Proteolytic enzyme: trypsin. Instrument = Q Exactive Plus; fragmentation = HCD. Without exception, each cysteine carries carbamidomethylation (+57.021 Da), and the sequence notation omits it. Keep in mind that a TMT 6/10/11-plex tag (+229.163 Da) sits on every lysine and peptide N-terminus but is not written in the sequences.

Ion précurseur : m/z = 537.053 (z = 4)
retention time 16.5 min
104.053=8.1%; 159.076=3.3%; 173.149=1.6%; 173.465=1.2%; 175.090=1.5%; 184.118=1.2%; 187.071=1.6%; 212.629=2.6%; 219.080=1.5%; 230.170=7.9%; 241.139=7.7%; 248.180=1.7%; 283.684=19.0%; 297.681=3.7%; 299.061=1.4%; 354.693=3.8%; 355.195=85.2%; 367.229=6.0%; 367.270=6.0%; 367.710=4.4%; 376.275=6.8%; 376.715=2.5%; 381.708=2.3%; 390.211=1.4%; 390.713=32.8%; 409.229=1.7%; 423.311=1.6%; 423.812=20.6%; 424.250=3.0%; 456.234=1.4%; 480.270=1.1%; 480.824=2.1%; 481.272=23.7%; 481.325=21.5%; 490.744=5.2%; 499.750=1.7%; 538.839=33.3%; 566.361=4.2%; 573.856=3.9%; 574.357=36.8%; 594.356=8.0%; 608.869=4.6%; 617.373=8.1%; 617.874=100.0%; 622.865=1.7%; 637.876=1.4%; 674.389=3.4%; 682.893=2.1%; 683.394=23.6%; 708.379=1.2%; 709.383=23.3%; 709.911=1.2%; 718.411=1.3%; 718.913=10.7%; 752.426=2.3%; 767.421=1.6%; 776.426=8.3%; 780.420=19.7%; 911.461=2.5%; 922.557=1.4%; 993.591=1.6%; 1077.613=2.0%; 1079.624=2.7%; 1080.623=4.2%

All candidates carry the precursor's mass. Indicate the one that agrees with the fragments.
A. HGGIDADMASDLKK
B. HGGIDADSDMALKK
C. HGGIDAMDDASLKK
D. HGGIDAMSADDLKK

The answer is D, HGGIDAMSADDLKK.

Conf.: 0.99
Fragment assignments:
immonium M 104.053
internal SA 159.076
b1^2+ 184.118
internal DA 187.071
b2^2+ 212.629
internal MS 219.080
whole tag 230.170
b3^2+ 241.139
b4^2+ 297.681
b5^2+ 355.195
b1 367.229
y2^2+ 367.270
y1 376.275
b6-18^2+ 381.708
b6^2+ 390.713
y3^2+ 423.812
b2 424.250
b7^2+ 456.234
b3 481.272
y4^2+ 481.325
b8-18^2+ 490.744
b8^2+ 499.750
y5^2+ 538.839
a4 566.361
y6^2+ 574.357
b4 594.356
y7-18^2+ 608.869
y7^2+ 617.874
y8-18^2+ 674.389
y8^2+ 683.394
b5 709.383
y9-18^2+ 709.911
y9^2+ 718.913
a6 752.426
y10-18^2+ 767.421
y10^2+ 776.426
b6 780.420
b7 911.461